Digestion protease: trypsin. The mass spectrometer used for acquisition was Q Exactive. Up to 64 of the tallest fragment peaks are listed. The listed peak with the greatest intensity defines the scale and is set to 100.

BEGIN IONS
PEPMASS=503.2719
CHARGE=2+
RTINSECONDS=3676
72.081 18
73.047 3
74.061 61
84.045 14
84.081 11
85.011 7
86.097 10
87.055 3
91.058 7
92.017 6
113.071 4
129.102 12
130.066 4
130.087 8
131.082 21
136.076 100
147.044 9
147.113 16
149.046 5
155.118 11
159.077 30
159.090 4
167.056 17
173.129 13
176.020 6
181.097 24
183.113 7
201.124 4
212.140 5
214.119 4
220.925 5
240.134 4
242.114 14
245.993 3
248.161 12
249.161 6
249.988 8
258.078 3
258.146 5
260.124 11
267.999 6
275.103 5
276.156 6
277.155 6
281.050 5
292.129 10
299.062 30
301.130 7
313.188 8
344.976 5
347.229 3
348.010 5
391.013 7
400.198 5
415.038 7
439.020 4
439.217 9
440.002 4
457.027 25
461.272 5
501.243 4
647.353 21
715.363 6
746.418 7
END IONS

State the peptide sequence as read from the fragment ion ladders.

Given a precursor m/z of 503.2719 and a charge of 2+, the neutral mass equals 1004.529 Da.

y-ion ladder, read starting at the C-terminus, from H2O plus a proton (19.018):
y1 147.113: +128.095 = K
y2 248.161: +101.048 = T
y3 347.229: +99.068 = V
y4 461.272: +114.043 = N
y5 647.353: +186.081 = W
y6 746.418: +99.065 = V
Difference between MH+ and the last y ion: 259.12 = a gap consistent with C(+57.02) + V, or K + M, or M + Q

b-ion ladder, read starting at the N-terminus, from a single proton (1.007):
b2 159.077: +158.070 = a gap consistent with A + S, or G + T
b3 260.124: +101.047 = T

These steps get as far as {158.070}TVWNVTK, leaving the gaps open.

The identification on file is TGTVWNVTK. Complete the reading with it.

TG accounts for the 158.070 gap (calc. 158.069).
Calculated mass 1004.529 Da; observed 1004.529 Da.

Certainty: very high, 99%
Fragment matches:
ion	m/z
a1	74.061
b2	159.077
y5	647.353
a2	131.082
immonium V	72.081
y1	147.113
b3-H2O	242.114
y2	248.161
y1-H2O	129.102
b3	260.124
immonium K-NH3	84.081
y1-NH3	130.087
y6	746.418
y4	461.272
internal VWN	400.198
internal GTV	258.146
immonium W	159.090
internal TVWN	501.243
internal GTV-H2O	240.134
immonium N	87.055
y3	347.229